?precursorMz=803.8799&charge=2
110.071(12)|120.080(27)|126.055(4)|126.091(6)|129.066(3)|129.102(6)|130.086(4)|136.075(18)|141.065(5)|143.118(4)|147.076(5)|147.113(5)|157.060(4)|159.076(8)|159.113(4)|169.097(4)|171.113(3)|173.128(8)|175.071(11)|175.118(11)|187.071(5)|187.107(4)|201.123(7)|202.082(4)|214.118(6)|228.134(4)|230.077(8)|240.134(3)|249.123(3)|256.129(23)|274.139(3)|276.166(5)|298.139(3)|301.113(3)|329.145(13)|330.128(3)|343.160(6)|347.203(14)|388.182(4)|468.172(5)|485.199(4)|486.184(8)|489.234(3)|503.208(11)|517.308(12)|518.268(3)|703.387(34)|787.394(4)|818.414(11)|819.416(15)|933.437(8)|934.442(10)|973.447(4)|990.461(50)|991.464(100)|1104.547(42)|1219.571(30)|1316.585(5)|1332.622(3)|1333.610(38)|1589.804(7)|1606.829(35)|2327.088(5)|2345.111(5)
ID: SSVNDIGDDWK[Carbamyl]ATR
Posterior probability: 90%
Close rivals: none
Mods: carbamylation on K11
Chemical formula: C66H103N21O26
Monoisotopic mass: 1605.7383 Da
Error: +4.3 ppm
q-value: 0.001
Source protein: Avidin (AVD, P02701)
Location: 125-138
Organism: Gallus gallus
Neutral mass: 1605.745 Da
Fragment ions: 175.12 (y1 +R) | 276.17 (y2 +T) | 347.20 (y3 +A) | 819.42 (y6 +DWK[Carbamyl]) | 934.44 (y7 +D) | 991.46 (y8 +G) | 1104.55 (y9 +I) | 1219.57 (y10 +D) | 1333.61 (y11 +N) | 175.07 (b2 +SS) | 274.14 (b3 +V) | 388.18 (b4 +N) | 503.21 (b5 +D) | 973.45 (y8-H2O) | 1316.59 (y11-NH3) | 157.06 (b2-H2O) | 256.13 (b3-H2O) | 485.20 (b5-H2O) | 486.18 (b5-NH3) | 147.08 (a2) | 143.12 (int(IG-CO)) | 159.11 (int(SV-CO)) | 169.10 (int(SV-H2O)) | 171.11 (int(IG)) | 187.11 (int(SV)) | 202.08 (int(ND-CO)) | 214.12 (int(VN)) | 230.08 (int(ND)) | 329.15 (int(VND)) | 343.16 (int(NDI))

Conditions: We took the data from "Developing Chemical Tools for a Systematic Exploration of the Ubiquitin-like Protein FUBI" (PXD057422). organism=Homo sapiens. Sample details: strain: HEK293T; material: cell lysate pulldown; extract: neutravidin affinity pulldown. The digest was prepared with trypsin. Data were collected on Orbitrap Exploris 480. The peak lists were processed by MaxQuant, which moves fragments of known charge to their 1+ m/z.